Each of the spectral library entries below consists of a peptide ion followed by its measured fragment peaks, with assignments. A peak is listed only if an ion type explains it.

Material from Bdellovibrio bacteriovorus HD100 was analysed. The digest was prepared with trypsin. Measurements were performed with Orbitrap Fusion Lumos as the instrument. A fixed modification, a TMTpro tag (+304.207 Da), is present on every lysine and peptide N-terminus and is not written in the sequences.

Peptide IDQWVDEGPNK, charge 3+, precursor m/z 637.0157
159.091	0.447 imm(W)
245.076	0.082 int. DE
305.214	0.140 cleaved tag
323.197	0.046 y3-17(2+)
331.710	0.201 y3(2+)
360.221	0.062 y4(2+)
390.305	0.042 a1
418.299	0.153 b1
451.319	0.493 y1
533.325	0.316 b2
565.360	0.375 y2
633.386	0.106 a3
661.382	1.000 b3
662.417	0.418 y3
719.441	0.232 y4
819.468	0.149 a4
847.458	0.343 b4
946.524	0.091 b5
963.507	0.172 y6
1061.561	0.058 b6
Est. probability: 99%

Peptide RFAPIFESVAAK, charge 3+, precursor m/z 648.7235
305.215	0.179 cleaved tag
340.214	0.063 b3(2+)
380.227	0.074 b4-17(2+)
388.741	0.108 b4(2+)
445.282	0.184 b5(2+)
451.319	0.619 y1
518.816	0.223 b6(2+)
522.357	0.704 y2
583.337	0.562 b7(2+)
583.840	0.592 b7(2+)+i
593.393	0.923 y3
617.846	0.473 b8-18(2+)
626.854	1.000 b8(2+)
662.393	0.277 b3-17
667.383	0.322 b9-18(2+)
676.389	0.333 b9(2+)
711.906	0.226 b10(2+)
712.410	0.264 b10(2+)+i
779.492	0.160 y5
872.532	0.176 b5-17
1019.594	0.062 b6-17
1137.670	0.112 a7
1165.666	0.174 b7
1224.713	0.056 a8
1225.714	0.075 a8+i
1252.700	0.087 b8
Est. probability: 99%

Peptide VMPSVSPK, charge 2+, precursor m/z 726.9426
305.214	0.253 cleaved tag
376.288	0.271 a1
404.282	1.000 b1
451.319	0.532 y1
507.329	0.097 a2
535.323	0.721 b2
548.372	0.855 y2
635.403	0.499 y3
717.939	0.121 precursor-18(2+)
719.412	0.215 b4
790.479	0.095 a5
818.474	0.217 b5
821.503	0.090 y5
887.495	0.052 b6-18
905.509	0.300 b6
918.557	0.697 y6
1049.595	0.318 y7
Est. probability: 99%

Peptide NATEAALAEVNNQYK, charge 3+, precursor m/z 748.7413
305.213	0.322 cleaved tag
419.257	0.083 b1
451.319	1.000 y1
490.294	0.060 b2
614.382	0.534 y2
720.381	0.254 b4
742.440	0.101 y3
791.420	0.275 b5
856.482	0.126 y4
862.455	0.745 b6
953.502	0.071 y5-17
970.526	0.126 y5
975.544	0.253 b7
1046.571	0.559 b8
1175.625	0.097 b9
Est. probability: 99%

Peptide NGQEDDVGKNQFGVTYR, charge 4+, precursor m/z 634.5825
175.119	0.464 y1
305.214	0.537 cleaved tag
338.180	0.109 y2
419.257	0.445 b1
426.720	0.163 y7-18(2+)
439.228	0.322 y3
476.275	0.389 b2
538.290	0.127 y4
587.305	0.165 b3-17
595.319	1.000 y5
604.332	0.781 b3
728.894	0.302 y10-17(2+)
737.410	0.765 y10(2+)
742.385	0.685 y6
776.413	0.197 b9(2+)
844.451	0.136 y12(2+)
870.442	0.185 y7
901.963	0.160 y13(2+)
946.402	0.187 b6-17
963.429	0.658 b6
984.483	0.270 y8
1062.500	0.108 b7
Est. probability: 99%

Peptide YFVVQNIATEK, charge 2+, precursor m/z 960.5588
305.216	0.212 cleaved tag
440.283	0.245 a1
451.320	0.599 y1
468.278	0.686 b1
580.363	0.285 y2
587.354	0.159 a2
615.346	0.878 b2
681.409	0.535 y3
686.422	0.124 a3
714.416	1.000 b3
752.448	0.827 y4
813.484	0.618 b4
865.531	0.264 y5
941.538	0.355 b5
951.545	0.106 precursor-18(2+)
952.043	0.352 precursor-17(2+)
979.578	0.381 y6
1055.582	0.571 b6
1107.629	0.330 y7
1168.667	0.473 b7
1206.702	0.211 y8
1239.701	0.174 b8
1305.757	0.109 y9
1340.746	0.127 b9
1452.844	0.205 y10
Est. probability: 99%